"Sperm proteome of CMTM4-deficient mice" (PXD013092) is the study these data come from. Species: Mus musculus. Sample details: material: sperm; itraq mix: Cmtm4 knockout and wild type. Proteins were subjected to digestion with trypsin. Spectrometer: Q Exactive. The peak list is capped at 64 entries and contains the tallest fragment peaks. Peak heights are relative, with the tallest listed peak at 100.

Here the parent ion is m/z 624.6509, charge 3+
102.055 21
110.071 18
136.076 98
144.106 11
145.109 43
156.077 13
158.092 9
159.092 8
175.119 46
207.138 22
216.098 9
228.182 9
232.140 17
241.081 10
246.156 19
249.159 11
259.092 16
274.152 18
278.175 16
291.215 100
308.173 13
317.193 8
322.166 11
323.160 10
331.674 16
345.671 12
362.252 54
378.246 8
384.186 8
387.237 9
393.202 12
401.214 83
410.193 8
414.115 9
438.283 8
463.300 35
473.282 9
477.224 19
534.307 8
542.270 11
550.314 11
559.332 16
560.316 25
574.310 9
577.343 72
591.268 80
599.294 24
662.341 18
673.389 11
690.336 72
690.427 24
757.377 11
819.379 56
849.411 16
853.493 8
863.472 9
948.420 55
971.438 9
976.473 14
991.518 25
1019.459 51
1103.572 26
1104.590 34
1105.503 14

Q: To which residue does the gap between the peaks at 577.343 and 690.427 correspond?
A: Here the gap is 113.084, a match for leucine or isoleucine (L/I) with its residue mass of 113.084.

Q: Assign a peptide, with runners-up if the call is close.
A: [iTRAQ4plex]-TAC[Carbamidomethyl]NVEEAYINTAK[iTRAQ4plex] (prob. 0.99)

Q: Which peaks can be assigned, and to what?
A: 102.055 immonium E, 136.076 immonium Y, 145.109 tag ion, 216.098 internal-NT, 241.081 internal-EE-H2O, 246.156 b1, 259.092 internal-EE, 291.215 y1, 317.193 b2, 362.252 y2, 463.300 y3, 477.224 b3, 559.332 y4-H2O, 560.316 y4-NH3, 577.343 y4, 591.268 b4, 662.341 a5, 690.336 b5, 690.427 y5, 819.379 b6, 853.493 y6, 948.420 b7, 1019.459 b8

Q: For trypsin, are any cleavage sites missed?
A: No, none.

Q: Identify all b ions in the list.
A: b1, b2, b3, b4, b5, b6, b7 and b8.